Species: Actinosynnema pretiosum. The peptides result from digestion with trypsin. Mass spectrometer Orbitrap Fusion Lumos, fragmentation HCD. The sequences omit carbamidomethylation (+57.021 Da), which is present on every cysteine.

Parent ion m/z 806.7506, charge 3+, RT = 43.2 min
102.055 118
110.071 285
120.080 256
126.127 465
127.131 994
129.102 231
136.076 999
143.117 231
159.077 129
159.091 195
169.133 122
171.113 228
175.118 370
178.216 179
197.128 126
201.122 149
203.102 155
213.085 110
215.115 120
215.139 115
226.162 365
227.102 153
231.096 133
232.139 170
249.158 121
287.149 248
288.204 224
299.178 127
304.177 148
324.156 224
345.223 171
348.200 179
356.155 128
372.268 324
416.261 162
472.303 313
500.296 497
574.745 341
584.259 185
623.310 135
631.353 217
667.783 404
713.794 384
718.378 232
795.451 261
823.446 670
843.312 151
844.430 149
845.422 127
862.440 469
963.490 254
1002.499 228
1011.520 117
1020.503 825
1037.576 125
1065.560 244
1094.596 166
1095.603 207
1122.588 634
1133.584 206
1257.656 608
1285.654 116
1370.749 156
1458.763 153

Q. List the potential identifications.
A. FRPVPPELEGYLGTGSSGSAAIGR (99%)

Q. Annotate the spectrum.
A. imm E 102.06; imm F 120.08; imm Y 136.08; internal LG-CO 143.12; internal GT 159.08; internal PV-CO 169.13; internal LG 171.11; y1 175.12; internal PV 197.13; b3 2+ 201.12; y2-NH3 215.12; internal PE 227.10; y2 232.14; b2-NH3 287.15; b5 2+ 299.18; b2 304.18; internal PPE 324.16; y3 345.22; y4 416.26; a4 472.30; b4 500.30; y7 631.35; y8 718.38; a7 795.45; b7 823.45; y10-H2O 844.43; y10-NH3 845.42; y10 862.44; y11 963.49; y12-H2O 1002.50; y12 1020.50; a9 1037.58; b9 1065.56; a10 1094.60; a10 isotope 1095.60; b10 1122.59; y13 1133.58; a11 1257.66; b11 1285.65

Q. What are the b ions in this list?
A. b2, b3, b4, b5, b7, b9, b10 and b11.

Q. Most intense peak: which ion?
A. Ion imm Y is the peak at m/z 136.076: the immonium ion of tyrosine.